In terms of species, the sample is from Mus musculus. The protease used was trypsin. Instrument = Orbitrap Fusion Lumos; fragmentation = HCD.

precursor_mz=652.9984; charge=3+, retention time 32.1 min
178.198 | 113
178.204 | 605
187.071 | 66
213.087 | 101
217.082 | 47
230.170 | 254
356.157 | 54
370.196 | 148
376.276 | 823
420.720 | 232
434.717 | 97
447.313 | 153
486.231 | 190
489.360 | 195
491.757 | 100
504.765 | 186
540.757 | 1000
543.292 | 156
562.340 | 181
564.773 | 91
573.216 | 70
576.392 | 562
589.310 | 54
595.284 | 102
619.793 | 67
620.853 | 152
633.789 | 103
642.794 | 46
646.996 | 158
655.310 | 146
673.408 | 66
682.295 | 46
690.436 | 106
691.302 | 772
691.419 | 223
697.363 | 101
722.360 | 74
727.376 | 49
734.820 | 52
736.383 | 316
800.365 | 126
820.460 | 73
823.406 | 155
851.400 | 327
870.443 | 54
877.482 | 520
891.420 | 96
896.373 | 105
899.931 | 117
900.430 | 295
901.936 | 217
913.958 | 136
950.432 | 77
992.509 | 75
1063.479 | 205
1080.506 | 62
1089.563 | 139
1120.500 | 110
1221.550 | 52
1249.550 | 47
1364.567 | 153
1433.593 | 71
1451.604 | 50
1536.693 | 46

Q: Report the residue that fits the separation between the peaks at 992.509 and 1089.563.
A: Measured gap 97.054 versus residue mass 97.053: a match to proline (P).

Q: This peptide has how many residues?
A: 15 residues.

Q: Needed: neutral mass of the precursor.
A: 1955.973 Da [(m/z − 1.00728) × 3].

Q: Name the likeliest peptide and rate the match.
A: (+42.01)-ASERPREPDGEDSIK(+229.16)
Confidence: 99%

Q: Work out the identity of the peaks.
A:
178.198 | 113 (?)
178.204 | 605 (?)
187.071 | 66 (int. GE)
213.087 | 101 (int. PD)
217.082 | 47 (int. SE)
230.170 | 254 (cleaved tag)
356.157 | 54 (?)
370.196 | 148 (b6^2)
376.276 | 823 (y1)
420.720 | 232 (?)
434.717 | 97 (b7^2)
447.313 | 153 (?)
486.231 | 190 (b4)
489.360 | 195 (y2)
491.757 | 100 (?)
504.765 | 186 (?)
540.757 | 1000 (b9^2)
543.292 | 156 (y12^3)
562.340 | 181 (?)
564.773 | 91 (?)
573.216 | 70 (?)
576.392 | 562 (y3)
589.310 | 54 (?)
595.284 | 102 (int. PREPD)
619.793 | 67 (?)
620.853 | 152 (?)
633.789 | 103 (b11^2)
642.794 | 46 (?)
646.996 | 158 (parent-H2O^3)
655.310 | 146 (?)
673.408 | 66 (y4-H2O)
682.295 | 46 (b12-H2O^2)
690.436 | 106 (?)
691.302 | 772 (b12^2)
691.419 | 223 (y4)
697.363 | 101 (?)
722.360 | 74 (b6-NH3)
727.376 | 49 (y11-H2O^2)
734.820 | 52 (b13^2)
736.383 | 316 (y11^2)
800.365 | 126 (?)
820.460 | 73 (y5)
823.406 | 155 (?)
851.400 | 327 (b7-NH3)
870.443 | 54 (y13-NH3^2)
877.482 | 520 (y6)
891.420 | 96 (?)
896.373 | 105 (?)
899.931 | 117 (?)
900.430 | 295 (?)
901.936 | 217 (?)
913.958 | 136 (y14-NH3^2)
950.432 | 77 (?)
992.509 | 75 (y7)
1063.479 | 205 (b9-NH3)
1080.506 | 62 (b9)
1089.563 | 139 (y8)
1120.500 | 110 (b10-NH3)
1221.550 | 52 (?)
1249.550 | 47 (b11-NH3)
1364.567 | 153 (b12-NH3)
1433.593 | 71 (?)
1451.604 | 50 (b13-NH3)
1536.693 | 46 (?)